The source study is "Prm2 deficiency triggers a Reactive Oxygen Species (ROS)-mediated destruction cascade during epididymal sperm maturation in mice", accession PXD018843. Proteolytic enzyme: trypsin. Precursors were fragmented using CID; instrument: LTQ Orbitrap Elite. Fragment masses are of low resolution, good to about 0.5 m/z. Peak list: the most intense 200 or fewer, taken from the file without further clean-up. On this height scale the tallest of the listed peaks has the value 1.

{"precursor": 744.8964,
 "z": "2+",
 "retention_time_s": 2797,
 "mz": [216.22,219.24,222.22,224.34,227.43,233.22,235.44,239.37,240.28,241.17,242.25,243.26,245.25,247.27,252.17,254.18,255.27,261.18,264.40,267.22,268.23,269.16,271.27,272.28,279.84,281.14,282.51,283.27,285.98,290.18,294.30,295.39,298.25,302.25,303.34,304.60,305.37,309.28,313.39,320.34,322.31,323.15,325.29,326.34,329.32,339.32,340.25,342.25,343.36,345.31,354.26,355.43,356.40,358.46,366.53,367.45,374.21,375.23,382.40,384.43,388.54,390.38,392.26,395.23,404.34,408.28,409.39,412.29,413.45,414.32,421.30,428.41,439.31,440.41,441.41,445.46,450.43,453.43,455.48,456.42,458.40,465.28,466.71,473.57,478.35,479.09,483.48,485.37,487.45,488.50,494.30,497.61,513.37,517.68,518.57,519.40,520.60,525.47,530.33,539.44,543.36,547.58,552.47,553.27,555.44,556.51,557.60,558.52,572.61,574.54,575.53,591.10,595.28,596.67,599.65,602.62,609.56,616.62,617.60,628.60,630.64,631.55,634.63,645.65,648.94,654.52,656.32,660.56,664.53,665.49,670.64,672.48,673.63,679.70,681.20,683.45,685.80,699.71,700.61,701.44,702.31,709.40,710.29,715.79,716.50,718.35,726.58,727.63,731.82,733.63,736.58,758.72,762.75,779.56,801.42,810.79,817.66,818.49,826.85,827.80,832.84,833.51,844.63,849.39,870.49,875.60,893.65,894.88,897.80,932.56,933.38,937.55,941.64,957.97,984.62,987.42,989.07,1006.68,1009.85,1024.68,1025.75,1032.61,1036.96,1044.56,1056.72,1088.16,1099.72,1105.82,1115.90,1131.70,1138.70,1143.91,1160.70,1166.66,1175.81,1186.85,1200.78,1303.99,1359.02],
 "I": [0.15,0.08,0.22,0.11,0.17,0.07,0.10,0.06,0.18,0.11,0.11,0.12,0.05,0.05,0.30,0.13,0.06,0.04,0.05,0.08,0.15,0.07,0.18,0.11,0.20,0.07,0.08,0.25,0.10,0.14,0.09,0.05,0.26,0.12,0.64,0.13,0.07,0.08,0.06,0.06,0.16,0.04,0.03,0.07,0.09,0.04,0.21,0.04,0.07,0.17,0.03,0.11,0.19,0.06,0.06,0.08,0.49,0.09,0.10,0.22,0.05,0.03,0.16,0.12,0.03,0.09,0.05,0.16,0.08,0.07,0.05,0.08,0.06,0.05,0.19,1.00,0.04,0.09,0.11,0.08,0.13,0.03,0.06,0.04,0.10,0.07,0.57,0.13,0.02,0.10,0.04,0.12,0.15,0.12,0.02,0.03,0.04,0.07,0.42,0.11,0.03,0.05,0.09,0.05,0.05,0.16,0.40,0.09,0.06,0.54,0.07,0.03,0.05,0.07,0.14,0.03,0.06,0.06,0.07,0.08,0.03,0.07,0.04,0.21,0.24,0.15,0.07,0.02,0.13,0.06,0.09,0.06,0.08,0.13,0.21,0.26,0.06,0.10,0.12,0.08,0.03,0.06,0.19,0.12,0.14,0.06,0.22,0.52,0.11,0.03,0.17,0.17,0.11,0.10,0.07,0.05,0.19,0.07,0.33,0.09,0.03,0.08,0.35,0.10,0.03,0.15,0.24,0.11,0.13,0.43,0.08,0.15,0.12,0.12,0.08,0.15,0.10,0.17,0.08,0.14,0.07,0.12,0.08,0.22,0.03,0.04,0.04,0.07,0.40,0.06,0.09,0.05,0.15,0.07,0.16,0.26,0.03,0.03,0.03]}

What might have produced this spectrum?
GAAALVLM[Oxidation]TAEAAQR
Confidence: 99%

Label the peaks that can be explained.
271.27 is b4, 303.34 is y2, 356.40 is a5 or y3-H2O, 384.43 is b5, 428.41 is y4-NH3, 445.46 is y4, 455.48 is a6, 483.48 is b6, 556.51 is y5-H2O, 574.54 is y5, 575.53 is y5 M+1, 596.67 is b7, 645.65 is y6 or y12^2, 681.20 is y13^2, 844.63 is b9, 875.60 is y8-H2O, 893.65 is y8, 1006.68 is y9, 1105.82 is y10, 1115.90 is b12, 1186.85 is b13, 1200.78 is y11-H2O

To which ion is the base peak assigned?
Identity of m/z 445.46: y4 - the last 4 residues (AAQR), charge 1+.